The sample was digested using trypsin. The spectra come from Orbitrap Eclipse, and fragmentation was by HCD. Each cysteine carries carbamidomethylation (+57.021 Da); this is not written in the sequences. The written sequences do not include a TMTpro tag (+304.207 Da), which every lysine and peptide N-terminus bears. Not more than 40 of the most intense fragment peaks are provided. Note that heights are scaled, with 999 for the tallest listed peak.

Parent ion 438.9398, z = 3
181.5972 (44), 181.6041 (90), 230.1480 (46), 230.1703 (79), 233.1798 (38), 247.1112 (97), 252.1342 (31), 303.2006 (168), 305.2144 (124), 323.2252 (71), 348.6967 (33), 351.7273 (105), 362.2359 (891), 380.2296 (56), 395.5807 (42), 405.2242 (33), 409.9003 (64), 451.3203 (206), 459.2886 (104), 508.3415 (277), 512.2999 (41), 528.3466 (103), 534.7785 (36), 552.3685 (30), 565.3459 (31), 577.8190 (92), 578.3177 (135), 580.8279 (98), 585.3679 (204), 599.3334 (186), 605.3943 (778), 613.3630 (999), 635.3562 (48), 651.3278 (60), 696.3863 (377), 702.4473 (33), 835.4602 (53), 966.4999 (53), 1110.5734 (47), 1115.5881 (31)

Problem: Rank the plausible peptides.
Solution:
  GPPGPPGK (0.99)

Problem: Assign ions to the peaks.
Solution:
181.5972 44 unassigned
181.6041 90 unassigned
230.1480 46 unassigned
230.1703 79 unassigned
233.1798 38 unassigned
247.1112 97 unassigned
252.1342 31 internal PPG
303.2006 168 y3^2
305.2144 124 tag ion
323.2252 71 unassigned
348.6967 33 unassigned
351.7273 105 y4^2
362.2359 891 b1
380.2296 56 unassigned
395.5807 42 unassigned
405.2242 33 unassigned
409.9003 64 unassigned
451.3203 206 y1
459.2886 104 b2
508.3415 277 y2
512.2999 41 unassigned
528.3466 103 a3
534.7785 36 unassigned
552.3685 30 unassigned
565.3459 31 unassigned
577.8190 92 unassigned
578.3177 135 unassigned
580.8279 98 unassigned
585.3679 204 a4
599.3334 186 unassigned
605.3943 778 y3
613.3630 999 b4
635.3562 48 unassigned
651.3278 60 unassigned
696.3863 377 unassigned
702.4473 33 y4
835.4602 53 unassigned
966.4999 53 unassigned
1110.5734 47 unassigned
1115.5881 31 unassigned

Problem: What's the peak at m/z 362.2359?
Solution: Peak at m/z 362.2359, assigned b1: the first residue (G), charge 1+.

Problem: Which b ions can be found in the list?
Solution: b1, b2 and b4.